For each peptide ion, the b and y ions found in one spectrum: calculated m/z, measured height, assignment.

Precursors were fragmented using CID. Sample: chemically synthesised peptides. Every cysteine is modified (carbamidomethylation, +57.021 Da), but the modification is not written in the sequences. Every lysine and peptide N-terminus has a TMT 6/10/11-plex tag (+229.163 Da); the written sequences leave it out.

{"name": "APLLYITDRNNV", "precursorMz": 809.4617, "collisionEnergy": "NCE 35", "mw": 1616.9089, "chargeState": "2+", "ions": {"301.207": [23, "b1"],"398.260": [2, "b2"],"416.220": [1, "y7²⁺"],"497.751": [1, "y8²⁺"],"502.273": [20, "y4"],"511.344": [8, "b3"],"610.835": [2, "y10²⁺"],"617.300": [6, "y5"],"624.428": [18, "b4"],"636.879": [16, "b9²⁺"],"659.362": [5, "y11²⁺"],"693.901": [17, "b10²⁺"],"718.348": [18, "y6"],"750.922": [100, "b11²⁺"],"787.492": [36, "b5"],"831.432": [7, "y7"],"900.576": [11, "b6"],"994.495": [15, "y8"],"1001.623": [5, "b7"],"1107.579": [8, "y9"],"1116.650": [19, "b8"],"1220.663": [4, "y10"],"1317.716": [47, "y11"]}}

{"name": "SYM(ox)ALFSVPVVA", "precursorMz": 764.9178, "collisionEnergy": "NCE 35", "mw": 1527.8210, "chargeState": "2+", "ions": {"385.245": [42, "y4"],"484.313": [2, "y5"],"571.345": [4, "y6"],"698.338": [2, "b4"],"718.413": [3, "y7"],"811.422": [4, "b5"],"958.491": [8, "b6"],"1045.523": [2, "b7"],"1144.591": [100, "b8"]}}

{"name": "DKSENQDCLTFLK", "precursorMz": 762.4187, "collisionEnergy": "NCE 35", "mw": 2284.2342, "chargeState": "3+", "ions": {"345.197": [4, "b1"],"376.276": [9, "y1"],"459.768": [5, "b4²⁺"],"489.360": [9, "y2"],"516.790": [4, "b5²⁺"],"580.819": [9, "b6²⁺"],"636.428": [12, "y3"],"638.333": [100, "b7²⁺"],"718.348": [11, "b8²⁺"],"737.476": [14, "y4"],"774.890": [6, "b9²⁺"],"825.414": [8, "b10²⁺"],"850.560": [7, "y5"],"898.948": [4, "b11²⁺"],"918.530": [1, "b4"],"955.490": [4, "b12²⁺"],"971.029": [5, "y12²⁺"],"1010.591": [30, "y6"],"1032.573": [2, "b5"],"1125.618": [4, "y7"],"1160.631": [1, "b6"],"1275.658": [2, "b7"],"1367.719": [2, "y9"]}}